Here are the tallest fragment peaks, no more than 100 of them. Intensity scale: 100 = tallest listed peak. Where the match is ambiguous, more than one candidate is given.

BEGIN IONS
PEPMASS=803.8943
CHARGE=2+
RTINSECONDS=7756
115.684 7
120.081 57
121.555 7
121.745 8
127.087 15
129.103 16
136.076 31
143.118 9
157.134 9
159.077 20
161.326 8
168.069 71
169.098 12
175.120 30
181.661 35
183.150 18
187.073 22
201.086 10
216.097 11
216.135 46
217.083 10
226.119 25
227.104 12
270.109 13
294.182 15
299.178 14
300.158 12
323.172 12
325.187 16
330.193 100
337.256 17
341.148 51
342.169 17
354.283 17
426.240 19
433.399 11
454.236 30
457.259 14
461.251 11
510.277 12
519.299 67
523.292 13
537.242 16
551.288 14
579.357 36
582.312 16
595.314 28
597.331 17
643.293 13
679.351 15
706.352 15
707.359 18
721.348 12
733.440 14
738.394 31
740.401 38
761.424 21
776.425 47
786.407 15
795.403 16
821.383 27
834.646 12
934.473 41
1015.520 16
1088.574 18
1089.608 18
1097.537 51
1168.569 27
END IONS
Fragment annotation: Y immonium (136.08), y1 (175.12), b6 (510.28), y7 (706.35), b8 (786.41), p-NH3++ (795.40), y8 (821.38), y9 (934.47), y10 (1097.54), y11 (1168.57)
Best match: GGNPLAYLDSGATSQR
Assignment confidence: 85%
Other contenders: something unlisted (confidence 15%)
Chemical formula: C67H107N21O25
Share of listed intensity explained: 17%
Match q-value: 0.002
Source protein: Probable cysteine desulfurase (csd, P9WQ69)
Residues: 26-41
Measured neutral mass: 1605.774 Da
Residues the ladder does not order: G1-L5, S10-Q15

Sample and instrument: The biological source of the sample is Mycobacterium tuberculosis H37Rv. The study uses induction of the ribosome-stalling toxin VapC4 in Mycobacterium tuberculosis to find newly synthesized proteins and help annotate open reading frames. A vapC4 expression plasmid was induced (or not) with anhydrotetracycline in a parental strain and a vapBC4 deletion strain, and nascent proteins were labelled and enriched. Digestion protease: trypsin. Acquisition instrument: Orbitrap Eclipse.